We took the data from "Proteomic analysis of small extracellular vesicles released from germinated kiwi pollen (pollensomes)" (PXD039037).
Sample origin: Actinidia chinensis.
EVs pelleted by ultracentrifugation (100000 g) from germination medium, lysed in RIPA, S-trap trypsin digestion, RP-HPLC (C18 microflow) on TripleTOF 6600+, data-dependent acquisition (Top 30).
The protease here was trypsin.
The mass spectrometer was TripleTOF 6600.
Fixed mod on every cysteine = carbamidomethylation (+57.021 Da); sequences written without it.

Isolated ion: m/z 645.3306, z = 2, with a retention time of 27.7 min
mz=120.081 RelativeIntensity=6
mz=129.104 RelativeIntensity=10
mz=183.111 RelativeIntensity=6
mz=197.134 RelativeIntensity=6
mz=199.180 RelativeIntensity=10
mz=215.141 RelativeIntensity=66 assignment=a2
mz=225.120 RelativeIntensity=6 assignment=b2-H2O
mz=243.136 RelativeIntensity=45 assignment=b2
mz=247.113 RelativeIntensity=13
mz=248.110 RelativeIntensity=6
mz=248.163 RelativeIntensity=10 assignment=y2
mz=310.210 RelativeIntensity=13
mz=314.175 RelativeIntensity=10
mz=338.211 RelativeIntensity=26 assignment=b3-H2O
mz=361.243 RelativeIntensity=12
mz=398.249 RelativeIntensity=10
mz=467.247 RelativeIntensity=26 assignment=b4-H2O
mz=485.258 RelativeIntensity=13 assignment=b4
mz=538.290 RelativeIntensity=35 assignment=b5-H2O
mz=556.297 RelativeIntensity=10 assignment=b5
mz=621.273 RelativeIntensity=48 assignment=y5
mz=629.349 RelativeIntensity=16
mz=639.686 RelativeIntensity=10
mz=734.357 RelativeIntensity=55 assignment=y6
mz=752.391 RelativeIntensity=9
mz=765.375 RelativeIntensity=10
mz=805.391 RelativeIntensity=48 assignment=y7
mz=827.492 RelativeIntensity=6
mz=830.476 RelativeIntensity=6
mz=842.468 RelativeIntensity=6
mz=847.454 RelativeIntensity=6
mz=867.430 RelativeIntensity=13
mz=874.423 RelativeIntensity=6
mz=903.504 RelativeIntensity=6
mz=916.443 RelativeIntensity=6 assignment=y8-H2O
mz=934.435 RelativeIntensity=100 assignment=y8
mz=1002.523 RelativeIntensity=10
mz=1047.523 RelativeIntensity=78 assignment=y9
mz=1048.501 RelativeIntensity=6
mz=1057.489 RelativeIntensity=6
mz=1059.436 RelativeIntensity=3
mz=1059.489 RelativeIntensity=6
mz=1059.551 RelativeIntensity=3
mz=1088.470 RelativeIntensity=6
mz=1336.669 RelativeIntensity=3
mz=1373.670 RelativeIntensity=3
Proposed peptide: EIIEAIDEETK
Estimated confidence: high
Precursor error: +5.3 ppm | Explained intensity: 70% | Bonds covered: 6 of 10 | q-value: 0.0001